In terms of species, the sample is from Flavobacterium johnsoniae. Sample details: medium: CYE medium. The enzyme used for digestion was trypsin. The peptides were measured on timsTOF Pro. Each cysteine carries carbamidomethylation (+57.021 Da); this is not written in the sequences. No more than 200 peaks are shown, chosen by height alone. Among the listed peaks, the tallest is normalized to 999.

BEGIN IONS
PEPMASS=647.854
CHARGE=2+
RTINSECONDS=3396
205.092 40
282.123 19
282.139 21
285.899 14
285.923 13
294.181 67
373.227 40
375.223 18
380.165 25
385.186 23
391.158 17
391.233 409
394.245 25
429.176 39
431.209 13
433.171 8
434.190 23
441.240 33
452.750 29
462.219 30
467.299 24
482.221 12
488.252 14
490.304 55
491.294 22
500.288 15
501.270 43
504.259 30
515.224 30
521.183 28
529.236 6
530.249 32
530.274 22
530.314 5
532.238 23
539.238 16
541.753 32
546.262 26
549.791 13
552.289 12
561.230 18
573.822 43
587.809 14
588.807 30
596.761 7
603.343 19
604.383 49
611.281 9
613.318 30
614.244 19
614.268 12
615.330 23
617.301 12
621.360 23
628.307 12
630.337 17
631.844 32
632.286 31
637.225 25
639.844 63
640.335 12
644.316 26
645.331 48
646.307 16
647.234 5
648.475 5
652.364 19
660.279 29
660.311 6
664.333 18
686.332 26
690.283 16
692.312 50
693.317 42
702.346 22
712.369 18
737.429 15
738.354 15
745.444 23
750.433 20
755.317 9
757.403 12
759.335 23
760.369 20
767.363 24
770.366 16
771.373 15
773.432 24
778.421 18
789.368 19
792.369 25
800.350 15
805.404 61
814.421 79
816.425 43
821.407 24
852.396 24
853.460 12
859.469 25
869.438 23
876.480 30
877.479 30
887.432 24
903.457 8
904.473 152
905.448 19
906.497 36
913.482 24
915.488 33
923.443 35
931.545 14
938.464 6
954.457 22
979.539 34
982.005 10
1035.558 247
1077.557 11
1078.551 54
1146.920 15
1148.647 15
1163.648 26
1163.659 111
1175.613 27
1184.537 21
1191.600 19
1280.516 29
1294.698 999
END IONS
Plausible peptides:
  MKGNNFIVPFK (prob. 99%)
PTMs: none
Molecular formula: C61H95N15O14S
Calculated monoisotopic mass: 1293.6904 Da
Matched intensity: 47%
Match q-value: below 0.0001
Precursor neutral mass: 1293.693 Da
Peak labels:
y2 294.181
y3-H2O 373.227
y3 391.233
b4 431.209
y4 490.304
b9++ 501.270
y10-NH3++ 573.822
b7 805.404
a8 876.480
a8 isotope 877.479
b8 904.473
y9 1035.558
y10 1163.659
precursor 1294.698